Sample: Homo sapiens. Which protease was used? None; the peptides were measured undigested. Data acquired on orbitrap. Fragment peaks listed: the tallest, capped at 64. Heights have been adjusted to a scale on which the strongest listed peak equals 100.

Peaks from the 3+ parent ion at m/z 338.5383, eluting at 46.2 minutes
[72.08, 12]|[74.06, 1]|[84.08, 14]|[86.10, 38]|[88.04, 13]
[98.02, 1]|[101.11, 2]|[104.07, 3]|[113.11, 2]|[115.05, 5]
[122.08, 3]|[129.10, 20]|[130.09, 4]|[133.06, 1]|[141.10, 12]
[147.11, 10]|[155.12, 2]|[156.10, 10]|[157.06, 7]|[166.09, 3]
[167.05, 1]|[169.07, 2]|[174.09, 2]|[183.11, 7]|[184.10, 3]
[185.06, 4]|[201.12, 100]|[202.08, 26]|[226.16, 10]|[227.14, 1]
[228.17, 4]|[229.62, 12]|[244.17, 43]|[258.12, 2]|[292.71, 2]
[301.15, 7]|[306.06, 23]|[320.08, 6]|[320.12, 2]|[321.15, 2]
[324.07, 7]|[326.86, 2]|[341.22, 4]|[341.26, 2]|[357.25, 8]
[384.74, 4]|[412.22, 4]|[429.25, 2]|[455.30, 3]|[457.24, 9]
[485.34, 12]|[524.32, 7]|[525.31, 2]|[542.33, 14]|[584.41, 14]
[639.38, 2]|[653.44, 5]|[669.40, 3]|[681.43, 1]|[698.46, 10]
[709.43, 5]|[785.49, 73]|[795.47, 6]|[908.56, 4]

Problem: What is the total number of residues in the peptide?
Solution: The peptide has 9 residues.

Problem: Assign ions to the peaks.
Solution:
147.11,y1 +K
74.06,y1(2+)
244.17,y2 +P
357.25,y3 +I
485.34,y4 +K
584.41,y5 +V
292.71,y5(2+)
698.46,y6 +N
785.49,y7 +S
129.10,y1-H2O
130.09,y1-NH3
226.16,y2-H2O
227.14,y2-NH3
681.43,y6-NH3
341.22,y6-NH3(2+)
384.74,y7-NH3(2+)
88.04,a1
201.12,a2
174.09,int SN-CO
202.08,int SN
228.17,int VK
301.15,int SNV
341.26,int VKI
429.25,int SNVK
455.30,int NVKI
72.08,imm. V
84.08,imm. K-NH3
86.10,imm. L/I
101.11,imm. K

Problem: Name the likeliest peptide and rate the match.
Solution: DISNVKIPK
P(correct): 99%
Could also be: none in contention

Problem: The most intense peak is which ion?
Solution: m/z 201.12, ion a2, the first 2 residues (DI), charge 1+, minus CO.

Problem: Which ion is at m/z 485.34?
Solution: m/z 485.34 is due to y4, that is, the last 4 residues (KIPK), charge 1+.